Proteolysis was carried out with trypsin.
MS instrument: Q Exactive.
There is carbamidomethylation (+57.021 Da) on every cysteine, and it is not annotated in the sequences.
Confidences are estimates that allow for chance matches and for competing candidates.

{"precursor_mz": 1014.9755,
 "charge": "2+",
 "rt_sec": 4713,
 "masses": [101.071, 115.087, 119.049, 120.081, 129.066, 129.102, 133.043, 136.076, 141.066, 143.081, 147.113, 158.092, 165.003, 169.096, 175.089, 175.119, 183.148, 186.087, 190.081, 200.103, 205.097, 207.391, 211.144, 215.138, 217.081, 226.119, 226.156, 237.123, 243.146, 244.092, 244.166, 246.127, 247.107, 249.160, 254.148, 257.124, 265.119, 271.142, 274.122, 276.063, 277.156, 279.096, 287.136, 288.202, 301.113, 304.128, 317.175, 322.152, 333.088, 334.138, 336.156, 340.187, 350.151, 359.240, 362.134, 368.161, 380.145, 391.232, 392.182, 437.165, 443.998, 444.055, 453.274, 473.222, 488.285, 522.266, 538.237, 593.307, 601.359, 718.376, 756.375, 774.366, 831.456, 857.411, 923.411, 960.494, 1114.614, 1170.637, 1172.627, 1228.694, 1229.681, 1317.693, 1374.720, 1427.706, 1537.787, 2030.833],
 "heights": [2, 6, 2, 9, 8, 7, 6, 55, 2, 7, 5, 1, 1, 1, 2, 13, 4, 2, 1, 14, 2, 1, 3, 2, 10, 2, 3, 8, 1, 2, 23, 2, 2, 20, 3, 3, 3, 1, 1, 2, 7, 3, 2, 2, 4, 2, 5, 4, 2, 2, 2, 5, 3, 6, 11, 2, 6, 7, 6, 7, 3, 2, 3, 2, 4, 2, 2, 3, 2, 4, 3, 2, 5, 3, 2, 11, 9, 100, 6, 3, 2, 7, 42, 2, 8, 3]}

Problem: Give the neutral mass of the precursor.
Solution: It comes to 2027.936 Da, via (m/z − 1.00728) × 2.

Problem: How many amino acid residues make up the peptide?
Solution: It contains 19 residues.

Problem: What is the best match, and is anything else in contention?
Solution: AAGAGDCIEDVLTYAMFPK - 99%

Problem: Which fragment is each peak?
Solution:
a2+	115.087
immonium F	120.081
y1-H2O+	129.102
immonium C(cam)	133.043
immonium Y	136.076
b2+	143.081
y1+	147.113
GAG internal	186.087
b3+	200.103
y2-H2O+	226.156
a4+	243.146
AGD internal	244.092
y2+	244.166
AGAG internal	257.124
b4+	271.142
GAGD internal	301.113
GDC internal	333.088
TYA internal	336.156
AMF internal	350.151
y3+	391.232
y5+	593.307
y6+	756.375
y7+	857.411
Likely co-fragmented peptide: LYDTYGFPIELTEELAR, 2+, precursor 1015.51. Ions: y1+ 175.119, b2+ 277.156, y3+ 359.240, b3+ 392.182, y4+ 488.285, y6+ 718.376, y7+ 831.456, y8+ 960.494, y10+ 1170.637, y12+ 1374.720, y13+ 1537.787